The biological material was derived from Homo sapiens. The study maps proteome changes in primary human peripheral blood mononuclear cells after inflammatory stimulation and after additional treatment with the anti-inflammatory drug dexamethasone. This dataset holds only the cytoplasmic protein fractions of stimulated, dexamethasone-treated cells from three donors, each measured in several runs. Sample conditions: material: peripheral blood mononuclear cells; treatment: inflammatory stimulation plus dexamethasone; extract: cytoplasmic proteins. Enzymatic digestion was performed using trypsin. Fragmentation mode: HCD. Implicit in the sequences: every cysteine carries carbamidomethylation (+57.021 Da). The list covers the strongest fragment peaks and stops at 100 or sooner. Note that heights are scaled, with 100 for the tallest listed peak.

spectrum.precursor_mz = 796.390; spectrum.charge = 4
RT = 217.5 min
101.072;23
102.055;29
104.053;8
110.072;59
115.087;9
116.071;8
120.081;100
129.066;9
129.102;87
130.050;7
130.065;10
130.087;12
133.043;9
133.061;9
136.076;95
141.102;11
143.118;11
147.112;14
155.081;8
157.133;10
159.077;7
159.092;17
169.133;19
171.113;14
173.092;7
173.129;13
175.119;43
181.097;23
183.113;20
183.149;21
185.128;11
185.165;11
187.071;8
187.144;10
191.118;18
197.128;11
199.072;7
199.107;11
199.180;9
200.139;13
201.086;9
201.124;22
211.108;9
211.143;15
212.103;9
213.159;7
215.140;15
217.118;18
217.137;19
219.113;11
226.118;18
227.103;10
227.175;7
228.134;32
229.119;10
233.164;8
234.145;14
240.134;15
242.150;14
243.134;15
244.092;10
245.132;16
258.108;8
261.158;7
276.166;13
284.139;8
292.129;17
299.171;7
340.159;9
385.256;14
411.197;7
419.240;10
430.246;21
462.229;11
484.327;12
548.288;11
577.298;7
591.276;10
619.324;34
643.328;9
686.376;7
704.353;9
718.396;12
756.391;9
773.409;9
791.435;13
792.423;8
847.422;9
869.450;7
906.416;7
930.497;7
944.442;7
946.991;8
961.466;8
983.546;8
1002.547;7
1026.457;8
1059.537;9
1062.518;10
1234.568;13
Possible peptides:
1) AFEKTLTPIIQEYFEHGDTNEVAEMLR via the M+1 peak (uncertain)
2) AFEKTLTPIIQ[+0.9840]EYFEHGDTNEVAEMLR (uncertain)
A deamidated peptide is hard to tell from a heavier isotope of the unmodified one.
Species: Homo sapiens
Fragment assignments (top candidate):
imm(Q): 101.072
imm(E): 102.055
imm(M): 104.053
imm(H): 110.072
imm(F): 120.081
imm(Y): 136.076
y1: 175.119
a2: 191.118
b2: 219.113
y3: 419.240
y4: 548.288
b5: 577.298
y5: 619.324
b12^2: 686.376
y6: 718.396
b7-18: 773.409
b7: 791.435
y7: 847.422
y8-17: 944.442
y8: 961.466
b9-18: 983.546
y9: 1062.518
y11: 1234.568